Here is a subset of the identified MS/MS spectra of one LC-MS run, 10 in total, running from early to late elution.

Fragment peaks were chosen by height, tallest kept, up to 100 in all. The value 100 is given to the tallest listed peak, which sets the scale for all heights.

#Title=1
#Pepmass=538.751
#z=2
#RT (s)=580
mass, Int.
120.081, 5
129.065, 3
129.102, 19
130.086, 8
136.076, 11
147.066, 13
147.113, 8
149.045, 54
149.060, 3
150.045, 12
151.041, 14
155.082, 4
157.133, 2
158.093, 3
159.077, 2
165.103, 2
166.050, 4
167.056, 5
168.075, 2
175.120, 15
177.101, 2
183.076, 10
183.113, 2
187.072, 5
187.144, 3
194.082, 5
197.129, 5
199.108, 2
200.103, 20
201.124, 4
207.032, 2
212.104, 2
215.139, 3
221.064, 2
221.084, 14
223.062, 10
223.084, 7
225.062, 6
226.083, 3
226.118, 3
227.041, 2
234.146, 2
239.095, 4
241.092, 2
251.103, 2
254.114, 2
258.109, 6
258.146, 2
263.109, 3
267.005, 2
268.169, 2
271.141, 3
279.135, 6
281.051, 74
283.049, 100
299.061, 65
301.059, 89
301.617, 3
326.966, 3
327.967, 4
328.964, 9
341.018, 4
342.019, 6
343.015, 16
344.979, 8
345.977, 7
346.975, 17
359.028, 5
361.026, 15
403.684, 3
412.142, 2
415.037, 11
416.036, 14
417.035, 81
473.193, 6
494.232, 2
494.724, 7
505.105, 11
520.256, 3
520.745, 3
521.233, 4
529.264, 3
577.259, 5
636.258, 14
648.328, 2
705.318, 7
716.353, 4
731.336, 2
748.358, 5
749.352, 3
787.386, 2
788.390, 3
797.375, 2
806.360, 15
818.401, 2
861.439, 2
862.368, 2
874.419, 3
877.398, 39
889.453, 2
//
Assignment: AQAGLYHC[+58.0055]R
Chance of being right: 90%
Assigned peaks:
- imm Y, 136.076
- y1-NH3, 158.093
- y1, 175.120
- b2-NH3, 183.076
- b2, 200.103
- b3-NH3, 254.114
- b3, 271.141
- y6²⁺, 403.684
- y3, 473.193
- y8-NH3²⁺, 494.724
- y4, 636.258
- y5, 749.352
- y6, 806.360
- y7, 877.398

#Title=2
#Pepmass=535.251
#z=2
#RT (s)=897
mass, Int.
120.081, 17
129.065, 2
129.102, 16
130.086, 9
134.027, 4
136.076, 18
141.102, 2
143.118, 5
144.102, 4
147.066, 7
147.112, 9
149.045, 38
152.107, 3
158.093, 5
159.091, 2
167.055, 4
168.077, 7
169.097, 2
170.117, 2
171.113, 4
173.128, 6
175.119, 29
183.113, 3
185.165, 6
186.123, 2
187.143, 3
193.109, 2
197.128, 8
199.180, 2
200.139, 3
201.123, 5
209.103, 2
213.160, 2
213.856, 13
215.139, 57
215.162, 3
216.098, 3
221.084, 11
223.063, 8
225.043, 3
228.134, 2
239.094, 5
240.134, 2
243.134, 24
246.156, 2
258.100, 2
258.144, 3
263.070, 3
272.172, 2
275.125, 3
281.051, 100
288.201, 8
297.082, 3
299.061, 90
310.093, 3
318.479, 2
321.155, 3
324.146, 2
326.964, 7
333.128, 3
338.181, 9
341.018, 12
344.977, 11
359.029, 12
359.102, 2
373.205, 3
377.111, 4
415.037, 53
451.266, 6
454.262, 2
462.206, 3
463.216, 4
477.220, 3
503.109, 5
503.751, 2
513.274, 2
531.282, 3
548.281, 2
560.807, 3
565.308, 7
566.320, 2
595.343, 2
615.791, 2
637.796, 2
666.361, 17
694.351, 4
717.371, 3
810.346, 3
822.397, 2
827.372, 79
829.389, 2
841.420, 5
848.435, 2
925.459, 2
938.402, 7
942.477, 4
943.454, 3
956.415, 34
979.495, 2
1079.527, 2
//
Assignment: LEC[+58.0055]TNLYR
Chance of being right: 90%
Assigned peaks:
- imm Y, 136.076
- y1-NH3, 158.093
- y1, 175.119
- a2, 215.139
- b2, 243.134
- y2-NH3, 321.155
- y2, 338.181
- int(C[+58.0055]TN-H2O), 359.102
- int(C[+58.0055]TN), 377.111
- y3, 451.266
- y4-NH3, 548.281
- y4, 565.308
- y5, 666.361
- y6-NH3, 810.346
- y6, 827.372
- y7-H2O, 938.402
- y7, 956.415

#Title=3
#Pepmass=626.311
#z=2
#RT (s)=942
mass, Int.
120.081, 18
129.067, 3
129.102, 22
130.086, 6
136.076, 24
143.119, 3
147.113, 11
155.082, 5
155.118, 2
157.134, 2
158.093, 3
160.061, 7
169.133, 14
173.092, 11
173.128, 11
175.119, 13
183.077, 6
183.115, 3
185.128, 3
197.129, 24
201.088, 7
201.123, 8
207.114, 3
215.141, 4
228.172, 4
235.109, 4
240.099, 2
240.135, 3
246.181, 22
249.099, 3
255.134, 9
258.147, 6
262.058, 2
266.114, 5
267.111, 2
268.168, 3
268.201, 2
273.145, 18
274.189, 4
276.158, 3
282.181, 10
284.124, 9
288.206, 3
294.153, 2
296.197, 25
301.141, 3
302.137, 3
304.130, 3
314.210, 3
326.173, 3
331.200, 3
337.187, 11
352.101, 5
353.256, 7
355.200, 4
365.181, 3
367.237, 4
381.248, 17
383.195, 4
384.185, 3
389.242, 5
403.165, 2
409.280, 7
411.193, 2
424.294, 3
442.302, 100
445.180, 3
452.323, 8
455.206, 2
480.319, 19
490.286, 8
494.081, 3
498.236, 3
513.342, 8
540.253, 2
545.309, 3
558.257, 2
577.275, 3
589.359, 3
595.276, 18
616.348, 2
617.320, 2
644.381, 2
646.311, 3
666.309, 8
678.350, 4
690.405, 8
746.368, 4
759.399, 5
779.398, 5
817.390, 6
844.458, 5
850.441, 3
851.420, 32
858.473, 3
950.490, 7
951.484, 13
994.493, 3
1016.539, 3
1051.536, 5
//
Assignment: EATVC[+58.0055]TVTLEK
Chance of being right: 90%
Assigned peaks:
- y1-H2O, 129.102
- y1-NH3, 130.086
- y1, 147.113
- a2, 173.092
- b2-H2O, 183.077
- b2, 201.088
- y2-H2O, 258.147
- y2, 276.158
- b3-H2O, 284.124
- b3, 302.137
- b4-H2O, 383.195
- y3, 389.242
- y4, 490.286
- y5, 589.359
- y6, 690.405
- y7, 851.420
- y8, 950.490
- y9, 1051.536

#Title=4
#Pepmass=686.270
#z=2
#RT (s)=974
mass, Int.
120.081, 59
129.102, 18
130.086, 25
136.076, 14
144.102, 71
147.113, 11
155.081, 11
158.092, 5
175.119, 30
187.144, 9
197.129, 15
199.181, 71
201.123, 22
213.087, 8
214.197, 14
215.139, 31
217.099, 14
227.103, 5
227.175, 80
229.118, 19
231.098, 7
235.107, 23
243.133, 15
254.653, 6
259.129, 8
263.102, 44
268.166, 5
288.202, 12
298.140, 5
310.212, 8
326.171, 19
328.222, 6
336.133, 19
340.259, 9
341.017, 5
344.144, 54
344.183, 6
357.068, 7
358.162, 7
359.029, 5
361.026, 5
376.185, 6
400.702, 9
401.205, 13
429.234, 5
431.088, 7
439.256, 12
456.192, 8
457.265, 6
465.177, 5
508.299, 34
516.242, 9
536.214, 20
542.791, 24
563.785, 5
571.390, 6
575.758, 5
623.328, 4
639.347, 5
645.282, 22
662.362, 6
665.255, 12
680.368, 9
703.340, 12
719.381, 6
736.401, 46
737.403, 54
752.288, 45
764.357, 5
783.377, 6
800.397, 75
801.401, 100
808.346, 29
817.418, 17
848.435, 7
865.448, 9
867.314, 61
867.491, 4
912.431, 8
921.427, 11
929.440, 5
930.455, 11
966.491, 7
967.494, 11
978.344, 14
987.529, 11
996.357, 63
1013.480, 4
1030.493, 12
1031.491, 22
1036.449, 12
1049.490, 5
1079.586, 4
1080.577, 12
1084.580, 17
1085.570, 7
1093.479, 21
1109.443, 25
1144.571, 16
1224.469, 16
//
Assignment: FDIEDSEAEC[+58.0055]R
Chance of being right: 90%
Assigned peaks:
- imm F, 120.081
- y1-NH3, 158.092
- y1, 175.119
- a2, 235.107
- b2, 263.102
- y2, 336.133
- int(DIE), 358.162
- b3, 376.185
- y3, 465.177
- y4, 536.214
- y5, 665.255
- y6, 752.288
- y7, 867.314
- y8-H2O, 978.344
- y8, 996.357
- y9, 1109.443
- y10, 1224.469
Probably mixed in: TLQHSLPEEGVELDPHVR [z=3] - b2 215.139, y4 508.299, y5 623.328, b6 680.368, y7 865.448

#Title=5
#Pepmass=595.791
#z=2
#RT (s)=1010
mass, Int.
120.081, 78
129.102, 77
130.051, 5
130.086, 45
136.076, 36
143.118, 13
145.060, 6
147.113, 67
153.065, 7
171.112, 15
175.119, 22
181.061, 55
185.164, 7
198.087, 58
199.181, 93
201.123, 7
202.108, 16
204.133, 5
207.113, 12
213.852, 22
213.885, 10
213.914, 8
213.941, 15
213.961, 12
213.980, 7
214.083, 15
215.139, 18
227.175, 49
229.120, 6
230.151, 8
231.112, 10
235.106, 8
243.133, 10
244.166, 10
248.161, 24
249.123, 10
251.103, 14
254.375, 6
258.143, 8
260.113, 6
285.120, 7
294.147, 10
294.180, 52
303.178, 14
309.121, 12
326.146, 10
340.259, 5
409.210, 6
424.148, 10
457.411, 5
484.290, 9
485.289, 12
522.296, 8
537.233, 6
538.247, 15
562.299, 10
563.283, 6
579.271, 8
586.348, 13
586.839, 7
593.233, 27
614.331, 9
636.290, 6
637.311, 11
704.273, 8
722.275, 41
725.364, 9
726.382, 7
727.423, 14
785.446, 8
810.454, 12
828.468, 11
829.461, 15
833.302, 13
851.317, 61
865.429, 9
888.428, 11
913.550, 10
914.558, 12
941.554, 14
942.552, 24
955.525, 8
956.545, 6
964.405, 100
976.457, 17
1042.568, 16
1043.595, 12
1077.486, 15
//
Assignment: LLLEEC[+58.0055]EQR
Chance of being right: 90%
Assigned peaks:
- y1, 175.119
- a2, 199.181
- b2, 227.175
- y2, 303.178
- b3, 340.259
- y4, 593.233
- y5-H2O, 704.273
- y5, 722.275
- y6-H2O, 833.302
- y6, 851.317
- y7, 964.405
- y8, 1077.486

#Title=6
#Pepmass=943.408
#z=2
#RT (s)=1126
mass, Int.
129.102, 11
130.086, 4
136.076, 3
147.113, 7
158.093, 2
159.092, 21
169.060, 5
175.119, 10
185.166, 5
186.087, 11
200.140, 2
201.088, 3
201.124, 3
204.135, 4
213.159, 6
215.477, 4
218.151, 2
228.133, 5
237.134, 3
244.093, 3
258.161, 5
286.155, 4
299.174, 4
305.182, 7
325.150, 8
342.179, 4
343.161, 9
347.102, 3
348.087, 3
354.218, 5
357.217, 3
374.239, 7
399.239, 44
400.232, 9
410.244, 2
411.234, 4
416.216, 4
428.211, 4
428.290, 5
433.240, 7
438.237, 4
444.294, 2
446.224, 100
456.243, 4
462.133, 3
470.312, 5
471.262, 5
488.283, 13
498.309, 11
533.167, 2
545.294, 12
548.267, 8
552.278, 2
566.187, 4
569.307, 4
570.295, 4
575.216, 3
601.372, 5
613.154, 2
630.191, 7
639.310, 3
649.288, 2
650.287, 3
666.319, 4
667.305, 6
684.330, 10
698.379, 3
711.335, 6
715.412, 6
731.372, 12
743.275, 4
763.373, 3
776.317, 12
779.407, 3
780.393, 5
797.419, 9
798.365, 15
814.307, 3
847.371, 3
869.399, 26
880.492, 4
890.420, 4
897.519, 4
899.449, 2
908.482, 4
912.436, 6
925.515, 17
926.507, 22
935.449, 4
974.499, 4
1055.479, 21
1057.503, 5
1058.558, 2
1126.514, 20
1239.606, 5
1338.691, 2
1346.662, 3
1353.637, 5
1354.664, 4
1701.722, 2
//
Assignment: GQC[+58.0055]GENLAWASYDQTGK
Chance of being right: 90%
Assigned peaks:
- y1-H2O, 129.102
- y1-NH3, 130.086
- imm Y, 136.076
- y1, 147.113
- a2, 158.093
- imm W, 159.092
- b2-NH3, 169.060
- b2, 186.087
- y2, 204.135
- int(NLA), 299.174
- y3, 305.182
- b3, 347.102
- int(C[+58.0055]GE), 348.087
- y4-NH3, 416.216
- int(ENLA), 428.211
- y4, 433.240
- b5, 533.167
- y5, 548.267
- y6, 711.335
- y7, 798.365
- b8-NH3, 814.307
- y8, 869.399
- y9, 1055.479
- y10, 1126.514
- y11, 1239.606
- y12, 1353.637

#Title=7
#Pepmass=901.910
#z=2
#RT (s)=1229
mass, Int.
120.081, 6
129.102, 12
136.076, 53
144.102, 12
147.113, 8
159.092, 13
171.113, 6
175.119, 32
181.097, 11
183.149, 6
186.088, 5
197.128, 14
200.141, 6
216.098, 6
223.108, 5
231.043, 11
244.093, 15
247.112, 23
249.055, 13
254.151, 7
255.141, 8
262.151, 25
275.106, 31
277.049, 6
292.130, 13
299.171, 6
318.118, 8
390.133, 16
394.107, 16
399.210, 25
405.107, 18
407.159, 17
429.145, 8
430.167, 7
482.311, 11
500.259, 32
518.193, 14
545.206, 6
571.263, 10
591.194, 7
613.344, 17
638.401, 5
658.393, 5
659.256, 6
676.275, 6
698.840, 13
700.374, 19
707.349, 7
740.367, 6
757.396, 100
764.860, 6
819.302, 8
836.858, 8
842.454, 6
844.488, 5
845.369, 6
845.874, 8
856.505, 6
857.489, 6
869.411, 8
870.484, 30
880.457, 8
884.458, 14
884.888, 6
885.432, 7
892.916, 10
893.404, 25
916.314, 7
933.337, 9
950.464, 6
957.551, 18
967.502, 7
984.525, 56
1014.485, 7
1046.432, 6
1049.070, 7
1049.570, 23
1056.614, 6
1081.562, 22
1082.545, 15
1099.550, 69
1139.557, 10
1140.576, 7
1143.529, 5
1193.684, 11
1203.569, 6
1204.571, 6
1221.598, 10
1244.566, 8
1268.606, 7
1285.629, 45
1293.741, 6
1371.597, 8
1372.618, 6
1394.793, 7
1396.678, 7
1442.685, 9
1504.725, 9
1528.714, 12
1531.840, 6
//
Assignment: IC[+58.0055]DQWDNLGSLTHSR
Chance of being right: 90%
Assigned peaks:
- imm W, 159.092
- int(LG), 171.113
- y1, 175.119
- int(DQ-CO), 216.098
- int(DQ), 244.093
- a2, 247.112
- int(C[+58.0055]D-CO), 249.055
- y2, 262.151
- b2, 275.106
- int(C[+58.0055]D), 277.049
- b3, 390.133
- y3, 399.210
- int(C[+58.0055]DQ), 405.107
- y4, 500.259
- b4, 518.193
- y5, 613.344
- y12-NH3²⁺, 698.840
- y6, 700.374
- y12²⁺, 707.349
- y7-NH3, 740.367
- y7, 757.396
- y13²⁺, 764.860
- b6, 819.302
- y14-NH3²⁺, 836.858
- y14²⁺, 845.369
- y14²⁺ 13C, 845.874
- y8, 870.484
- precursor-NH3²⁺, 893.404
- b7-NH3, 916.314
- b7, 933.337
- y9-NH3, 967.502
- y9, 984.525
- b8, 1046.432
- y10, 1099.550
- y11-NH3, 1268.606
- y11, 1285.629
- y13, 1528.714

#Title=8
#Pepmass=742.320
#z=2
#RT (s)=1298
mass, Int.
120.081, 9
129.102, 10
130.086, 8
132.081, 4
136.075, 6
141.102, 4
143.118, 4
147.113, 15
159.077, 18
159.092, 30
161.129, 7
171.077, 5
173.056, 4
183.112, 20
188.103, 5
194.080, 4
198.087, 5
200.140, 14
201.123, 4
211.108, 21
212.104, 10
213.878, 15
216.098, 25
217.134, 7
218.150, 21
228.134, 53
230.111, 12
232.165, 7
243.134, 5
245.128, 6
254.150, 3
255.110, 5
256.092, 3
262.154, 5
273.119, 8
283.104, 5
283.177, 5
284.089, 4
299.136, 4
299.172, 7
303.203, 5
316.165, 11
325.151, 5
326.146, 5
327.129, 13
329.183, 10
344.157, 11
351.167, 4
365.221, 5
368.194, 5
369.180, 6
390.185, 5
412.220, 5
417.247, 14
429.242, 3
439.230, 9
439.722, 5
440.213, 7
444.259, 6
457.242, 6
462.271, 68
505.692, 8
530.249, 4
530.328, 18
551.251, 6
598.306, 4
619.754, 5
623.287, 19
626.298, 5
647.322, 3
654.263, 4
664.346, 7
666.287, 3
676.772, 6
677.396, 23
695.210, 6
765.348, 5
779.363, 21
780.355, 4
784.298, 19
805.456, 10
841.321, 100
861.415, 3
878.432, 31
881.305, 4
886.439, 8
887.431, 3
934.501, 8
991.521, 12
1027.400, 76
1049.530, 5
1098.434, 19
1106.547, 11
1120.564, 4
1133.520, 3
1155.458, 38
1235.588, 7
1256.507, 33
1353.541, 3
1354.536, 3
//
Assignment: LNTGAWGC[+58.0055]C[+58.0055]PFAK
Chance of being right: 90%
Assigned peaks:
- imm F, 120.081
- y1-H2O, 129.102
- y1-NH3, 130.086
- y1, 147.113
- int(TG), 159.077
- imm W, 159.092
- int(NT-CO), 188.103
- int(NT-H2O), 198.087
- a2, 200.140
- y2-NH3, 201.123
- b2-NH3, 211.108
- int(TGA-H2O), 212.104
- int(NT), 216.098
- int(PF-CO), 217.134
- y2, 218.150
- b2, 228.134
- int(TGA), 230.111
- int(PF), 245.128
- int(NTG-H2O), 255.110
- int(NTG), 273.119
- int(PFA), 316.165
- b3, 329.183
- int(NTGA), 344.157
- y3, 365.221
- b4-H2O, 368.194
- b4-NH3, 369.180
- a5, 429.242
- b5-H2O, 439.230
- b5-NH3, 440.213
- y4-H2O, 444.259
- b5, 457.242
- y4, 462.271
- y8-NH3²⁺, 505.692
- y11-H2O²⁺, 619.754
- y5, 623.287
- b6-NH3, 626.298
- y12-H2O²⁺, 676.772
- y6, 784.298
- y7, 841.321
- y8, 1027.400
- y9, 1098.434
- y10, 1155.458
- y11, 1256.507

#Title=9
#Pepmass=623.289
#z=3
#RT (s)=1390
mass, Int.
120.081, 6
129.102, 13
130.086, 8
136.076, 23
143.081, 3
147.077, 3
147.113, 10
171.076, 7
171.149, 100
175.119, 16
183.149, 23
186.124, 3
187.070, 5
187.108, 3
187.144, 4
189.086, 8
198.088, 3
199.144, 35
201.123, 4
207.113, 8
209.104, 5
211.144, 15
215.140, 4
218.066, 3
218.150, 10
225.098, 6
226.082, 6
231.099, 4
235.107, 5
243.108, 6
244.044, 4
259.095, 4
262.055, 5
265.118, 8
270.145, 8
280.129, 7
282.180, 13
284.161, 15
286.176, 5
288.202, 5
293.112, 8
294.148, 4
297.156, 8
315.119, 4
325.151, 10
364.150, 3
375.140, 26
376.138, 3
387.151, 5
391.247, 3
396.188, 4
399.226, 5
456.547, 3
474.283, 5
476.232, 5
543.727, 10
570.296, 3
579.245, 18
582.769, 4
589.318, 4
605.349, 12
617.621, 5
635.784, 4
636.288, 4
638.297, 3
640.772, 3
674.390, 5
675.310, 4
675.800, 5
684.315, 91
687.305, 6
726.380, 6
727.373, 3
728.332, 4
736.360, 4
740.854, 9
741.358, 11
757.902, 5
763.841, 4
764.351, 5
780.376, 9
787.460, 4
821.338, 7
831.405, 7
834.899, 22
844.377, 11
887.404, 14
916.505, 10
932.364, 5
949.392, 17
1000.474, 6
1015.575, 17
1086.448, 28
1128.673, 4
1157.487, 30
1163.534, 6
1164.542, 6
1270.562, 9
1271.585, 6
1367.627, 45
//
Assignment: QNVAYEYLC[+58.0055]HLEEAK
Chance of being right: 90%
Assigned peaks:
- y1-H2O, 129.102
- y1-NH3, 130.086
- imm Y, 136.076
- y1, 147.113
- y2-NH3, 201.123
- y2, 218.150
- b2-H2O, 225.098
- b2-NH3, 226.082
- b2, 243.108
- b3-NH3, 325.151
- b4-NH3, 396.188
- y4, 476.232
- y5, 589.318
- precursor-NH3³⁺, 617.621
- b6-H2O, 687.305
- y6, 726.380
- y11²⁺, 728.332
- y12²⁺, 763.841
- y7, 887.404
- y8, 1000.474
- y9, 1163.534
- y9 13C, 1164.542

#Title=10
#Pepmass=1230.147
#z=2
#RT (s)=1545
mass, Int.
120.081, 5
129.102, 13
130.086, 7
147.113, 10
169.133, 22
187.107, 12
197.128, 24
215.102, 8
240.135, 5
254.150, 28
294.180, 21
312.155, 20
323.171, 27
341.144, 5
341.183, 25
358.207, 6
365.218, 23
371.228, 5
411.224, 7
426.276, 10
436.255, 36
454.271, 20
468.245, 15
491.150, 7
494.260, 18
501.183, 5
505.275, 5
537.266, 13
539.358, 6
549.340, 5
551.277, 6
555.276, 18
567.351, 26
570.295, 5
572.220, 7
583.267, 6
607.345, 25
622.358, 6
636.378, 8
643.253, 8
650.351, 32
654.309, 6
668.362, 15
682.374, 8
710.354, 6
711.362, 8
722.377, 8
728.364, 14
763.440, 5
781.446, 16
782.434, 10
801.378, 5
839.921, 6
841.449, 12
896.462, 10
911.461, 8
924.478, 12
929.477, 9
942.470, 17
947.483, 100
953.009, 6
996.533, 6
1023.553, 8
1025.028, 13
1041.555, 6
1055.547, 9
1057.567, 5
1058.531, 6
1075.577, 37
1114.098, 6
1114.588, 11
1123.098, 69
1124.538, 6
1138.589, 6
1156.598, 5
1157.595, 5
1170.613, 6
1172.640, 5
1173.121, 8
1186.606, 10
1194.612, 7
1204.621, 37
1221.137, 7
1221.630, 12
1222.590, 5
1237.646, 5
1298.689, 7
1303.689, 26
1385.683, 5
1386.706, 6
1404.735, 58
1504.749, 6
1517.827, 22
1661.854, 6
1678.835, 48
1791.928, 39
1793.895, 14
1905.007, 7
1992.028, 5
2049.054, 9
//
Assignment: DVPVGSIIC[+58.0055]ITVEKPQDIEAFK
Chance of being right: 90%
Assigned peaks:
- imm F, 120.081
- y1-H2O, 129.102
- y1-NH3, 130.086
- y1, 147.113
- int(VP-CO), 169.133
- a2, 187.107
- int(VP), 197.128
- b2, 215.102
- int(PVG), 254.150
- y2, 294.180
- b3, 312.155
- int(PQD), 341.144
- int(PVGS), 341.183
- y3, 365.218
- int(GSII), 371.228
- b4, 411.224
- b5, 468.245
- y4, 494.260
- b6-H2O, 537.266
- b6, 555.276
- int(PVGSII), 567.351
- y5, 607.345
- b7-H2O, 650.351
- int(PQDIEA), 654.309
- b7, 668.362
- y6, 722.377
- b8-H2O, 763.440
- b8, 781.446
- y14²⁺, 839.921
- y15²⁺, 896.462
- y8-H2O, 929.477
- y8, 947.483
- y16²⁺, 953.009
- y18²⁺, 1025.028
- b10, 1055.547
- y9-H2O, 1057.567
- y9, 1075.577
- y20-NH3²⁺, 1114.588
- y20²⁺, 1123.098
- b11-H2O, 1138.589
- b11, 1156.598
- b11 13C, 1157.595
- y10-H2O, 1186.606
- y10, 1204.621
- precursor-H2O²⁺, 1221.137
- precursor-NH3²⁺, 1221.630
- b12-H2O, 1237.646
- y11, 1303.689
- y12, 1404.735
- y13, 1517.827
- y14, 1678.835
- y15, 1791.928
- y16, 1905.007
- y17, 1992.028
- y18, 2049.054

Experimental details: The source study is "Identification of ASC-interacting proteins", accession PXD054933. Sample from Mus musculus. BMDMs primed with LPS (500 ng/mL, 4 h) then ATP (5 mM, 20 min); lysates immunoprecipitated with anti-ASC antibody; LC-MS/MS on Q Exactive HF. Recorded for this sample: material: bone marrow-derived macrophages; genotype: wild type; treatment: LPS plus ATP; dose: LPS 500 ng/mL, ATP 5 mM; extract: anti-ASC immunoprecipitation. Enzymatic digestion was performed using trypsin. The measurements used Q Exactive HF as the mass spectrometer and HCD for fragmentation.